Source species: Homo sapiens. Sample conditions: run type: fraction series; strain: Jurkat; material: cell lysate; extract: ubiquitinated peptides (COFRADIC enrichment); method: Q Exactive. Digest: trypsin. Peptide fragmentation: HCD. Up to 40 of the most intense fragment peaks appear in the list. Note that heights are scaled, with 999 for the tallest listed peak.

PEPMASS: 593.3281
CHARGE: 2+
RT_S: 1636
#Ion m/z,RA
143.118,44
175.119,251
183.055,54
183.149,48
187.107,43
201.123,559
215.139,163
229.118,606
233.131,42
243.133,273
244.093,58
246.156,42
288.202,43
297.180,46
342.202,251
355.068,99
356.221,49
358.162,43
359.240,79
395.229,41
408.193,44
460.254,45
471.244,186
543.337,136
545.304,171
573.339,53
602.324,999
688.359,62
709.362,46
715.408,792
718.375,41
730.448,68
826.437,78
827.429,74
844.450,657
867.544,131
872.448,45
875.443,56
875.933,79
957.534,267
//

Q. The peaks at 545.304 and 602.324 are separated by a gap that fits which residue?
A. Here the gap is 57.020, a match for glycine (G) with its residue mass of 57.021.

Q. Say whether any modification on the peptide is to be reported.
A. Yes. To report: deamidation on Q4.

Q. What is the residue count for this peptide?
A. Number of residues: 11.

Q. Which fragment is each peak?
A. 175.119 [y(1) +R], 246.156 [y(2) +A], 359.240 [y(3) +L], 545.304 [y(5) +GE], 602.324 [y(6) +G], 715.408 [y(7) +L], 844.450 [y(8) +Q(deam)], 957.534 [y(9) +L], 229.118 [b(2) +DL], 342.202 [b(3) +L], 471.244 [b(4) +Q(deam)], 826.437 [y(8)-18], 201.123 [a(2)], 215.139 [LQ(deam)-28 internal], 243.133 [LQ(deam) internal], 244.093 [GGE internal]

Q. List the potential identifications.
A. {"DLLQ(deam)LGGELAR": 0.99}